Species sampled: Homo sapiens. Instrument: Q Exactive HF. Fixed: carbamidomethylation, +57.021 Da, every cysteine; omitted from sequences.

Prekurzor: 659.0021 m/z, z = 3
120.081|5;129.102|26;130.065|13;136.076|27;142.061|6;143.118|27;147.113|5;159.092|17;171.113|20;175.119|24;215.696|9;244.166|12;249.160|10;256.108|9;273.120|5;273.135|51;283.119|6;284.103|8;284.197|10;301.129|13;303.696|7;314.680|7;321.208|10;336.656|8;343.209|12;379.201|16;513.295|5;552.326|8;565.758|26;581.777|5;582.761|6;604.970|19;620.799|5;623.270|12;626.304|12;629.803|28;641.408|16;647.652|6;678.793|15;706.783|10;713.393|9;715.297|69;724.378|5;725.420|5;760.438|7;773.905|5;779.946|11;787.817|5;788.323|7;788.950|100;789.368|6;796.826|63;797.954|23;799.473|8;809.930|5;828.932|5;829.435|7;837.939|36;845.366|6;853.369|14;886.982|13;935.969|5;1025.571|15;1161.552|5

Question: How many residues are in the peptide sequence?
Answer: The peptide is 17 residues long.

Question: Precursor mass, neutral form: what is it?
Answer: The neutral mass is 1973.984 Da, from (m/z − 1.00728) × 3.

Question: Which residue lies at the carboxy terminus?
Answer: The residue is arginine (R).

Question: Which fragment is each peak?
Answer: 788.950 y15-H3PO4 2+; 273.135 a2; 837.939 y15 2+; 175.119 y1; 159.092 Imm-W; 641.408 y5; 1025.571 y9; 301.129 b2; 321.208 y5 2+; 284.103 b2-NH3; 799.473 y7; 829.435 y15-NH3 2+; 760.438 y14-H3PO4 2+; 283.119 b2-H2O; 828.932 y15-H2O 2+; 725.420 y6-NH3; 724.378 y12 2+; 513.295 y9 2+; 773.905 y13 2+

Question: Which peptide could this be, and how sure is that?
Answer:
1. NWGAVVRS[+79.9663]PEGTPQKIR (0.99)

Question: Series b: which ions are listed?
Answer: b2.

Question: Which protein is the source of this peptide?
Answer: Zinc finger C3HC-type protein 1 (ZC3HC1, Q86WB0), residues 17 to 33.

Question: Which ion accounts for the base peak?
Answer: That's y15-H3PO4 2+ at m/z 788.950, in other words the last 15 residues (GAVVRSPEGTPQKIR), charge 2+ after loss of phosphoric acid.

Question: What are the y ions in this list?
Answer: y1, y5, y7, y9, y12, y13 and y15.